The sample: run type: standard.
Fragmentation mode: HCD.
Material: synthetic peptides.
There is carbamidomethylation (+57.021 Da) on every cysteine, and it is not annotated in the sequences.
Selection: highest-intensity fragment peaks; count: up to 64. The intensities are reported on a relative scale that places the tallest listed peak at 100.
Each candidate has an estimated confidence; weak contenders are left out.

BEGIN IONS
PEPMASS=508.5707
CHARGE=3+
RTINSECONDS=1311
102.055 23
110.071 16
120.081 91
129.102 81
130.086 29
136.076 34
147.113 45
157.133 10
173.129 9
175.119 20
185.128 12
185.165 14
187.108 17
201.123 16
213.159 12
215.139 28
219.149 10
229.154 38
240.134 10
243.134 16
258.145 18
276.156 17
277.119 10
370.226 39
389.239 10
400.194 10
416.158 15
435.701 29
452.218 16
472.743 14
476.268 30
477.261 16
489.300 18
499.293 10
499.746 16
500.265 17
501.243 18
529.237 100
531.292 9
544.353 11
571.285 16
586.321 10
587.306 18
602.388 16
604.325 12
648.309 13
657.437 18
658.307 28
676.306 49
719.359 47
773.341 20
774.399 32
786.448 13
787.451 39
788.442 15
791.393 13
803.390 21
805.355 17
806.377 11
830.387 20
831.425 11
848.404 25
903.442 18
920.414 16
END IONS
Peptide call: NREEFEDQSLEK
Chance of being right: 99%
Mods: none
Monoisotopic mass: 1522.6900 Da
Mass error: +0.2 ppm
Order taken from the database: N1-E3
Fragment annotation:
147.113	y1
276.156	y2
389.239	y3
476.268	y4
604.325	y5
719.359	y6
848.404	y7
400.194	b3
529.237	b4
676.306	b5
805.355	b6
129.102	y1-H2O
130.086	y1-NH3
258.145	y2-H2O
586.321	y5-H2O
587.306	y5-NH3
830.387	y7-H2O
501.243	a4
648.309	a5
102.055	E immonium
120.081	F immonium